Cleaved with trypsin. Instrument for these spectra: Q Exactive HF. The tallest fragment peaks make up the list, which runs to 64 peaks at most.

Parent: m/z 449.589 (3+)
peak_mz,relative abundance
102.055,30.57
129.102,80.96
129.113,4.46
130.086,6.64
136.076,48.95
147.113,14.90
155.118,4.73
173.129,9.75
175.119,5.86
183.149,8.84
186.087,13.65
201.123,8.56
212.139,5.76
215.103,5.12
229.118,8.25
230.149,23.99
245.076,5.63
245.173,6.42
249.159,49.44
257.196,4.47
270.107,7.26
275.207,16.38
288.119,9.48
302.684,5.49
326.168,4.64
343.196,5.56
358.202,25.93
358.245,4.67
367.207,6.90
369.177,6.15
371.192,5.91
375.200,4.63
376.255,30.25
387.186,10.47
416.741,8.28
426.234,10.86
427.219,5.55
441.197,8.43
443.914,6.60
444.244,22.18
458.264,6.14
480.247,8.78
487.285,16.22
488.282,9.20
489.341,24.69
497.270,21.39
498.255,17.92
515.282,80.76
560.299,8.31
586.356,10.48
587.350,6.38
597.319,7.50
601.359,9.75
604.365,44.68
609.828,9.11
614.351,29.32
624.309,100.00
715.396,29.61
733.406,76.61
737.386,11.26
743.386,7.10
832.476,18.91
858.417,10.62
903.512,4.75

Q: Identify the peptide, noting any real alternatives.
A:
1. KVDTAVEDLTKK (very high)

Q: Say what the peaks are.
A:
147.113	y1
275.207	y2
376.255	y3
489.341	y4
245.173	y4++
604.365	y5
302.684	y5++
733.406	y6
367.207	y6++
832.476	y7
416.741	y7++
903.512	y8
560.299	y10++
609.828	y11++
343.196	b3
444.244	b4
515.282	b5
614.351	b6
743.386	b7
858.417	b8
129.102	y1-H2O
130.086	y1-NH3
257.196	y2-H2O
358.245	y3-H2O
586.356	y5-H2O
715.396	y6-H2O
358.202	y6-H2O++
326.168	b3-NH3
426.234	b4-H2O
427.219	b4-NH3
497.270	b5-H2O
498.255	b5-NH3
597.319	b6-NH3
487.285	a5
443.914	precursor-NH3+++
201.123	internal VE-CO
212.139	internal TK-H2O
215.103	internal VD
229.118	internal VE
230.149	internal TK
245.076	internal ED
270.107	internal DTA-H2O
288.119	internal DTA
387.186	internal VDTA
102.055	imm E

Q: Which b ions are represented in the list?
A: b3, b4, b5, b6, b7 and b8.

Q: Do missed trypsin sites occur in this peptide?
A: 2 skipped, after K1 and K11.

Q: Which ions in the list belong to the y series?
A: y1, y2, y3, y4, y5, y6, y7, y8, y10 and y11.